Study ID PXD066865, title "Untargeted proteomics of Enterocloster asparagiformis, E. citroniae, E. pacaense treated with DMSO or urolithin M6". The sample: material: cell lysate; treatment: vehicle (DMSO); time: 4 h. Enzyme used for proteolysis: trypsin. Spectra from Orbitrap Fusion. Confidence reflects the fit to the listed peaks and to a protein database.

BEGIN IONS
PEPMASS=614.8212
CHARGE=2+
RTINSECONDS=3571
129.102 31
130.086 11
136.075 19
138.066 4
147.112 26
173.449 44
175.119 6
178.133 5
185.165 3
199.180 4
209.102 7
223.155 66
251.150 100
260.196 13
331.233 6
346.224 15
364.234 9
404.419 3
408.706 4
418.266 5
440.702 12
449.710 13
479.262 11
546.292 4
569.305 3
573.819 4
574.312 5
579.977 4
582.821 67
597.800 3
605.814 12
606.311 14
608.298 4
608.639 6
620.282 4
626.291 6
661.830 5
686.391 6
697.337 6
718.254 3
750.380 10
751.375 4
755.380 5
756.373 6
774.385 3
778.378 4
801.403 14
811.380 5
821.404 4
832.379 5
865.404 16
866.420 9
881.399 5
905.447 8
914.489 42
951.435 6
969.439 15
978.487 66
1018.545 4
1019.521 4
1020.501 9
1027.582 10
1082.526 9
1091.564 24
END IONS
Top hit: HLLDM(+15.99)ANSAIK
ID confidence: 99%
PTMs: oxidation on M5 | Backbone bonds with an ion: 10 of 10 | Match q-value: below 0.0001 | Protein: Twitching motility protein PilT (CLOSTASPAR_06076, C0D9X6) | Measured neutral mass: 1227.628 Da | Residues the ladder does not order: none
Annotation:
mz,ion
147.112,y1
260.196,y2
331.233,y3
418.266,y4
750.380,y7
865.404,y8
978.487,y9
1091.564,y10
546.292,y10(2+)
251.150,b2
364.234,b3
479.262,b4
626.291,b5
697.337,b6
811.380,b7
449.710,b8(2+)
969.439,b9
1082.526,b10
129.102,y1-18
130.086,y1-17
914.489,y9-64
1027.582,y10-64
346.224,b3-18
440.702,b8-18(2+)
905.447,b9-64
951.435,b9-18
223.155,a2
582.821,precursor-64(2+)
605.814,precursor-18(2+)
606.311,precursor-17(2+)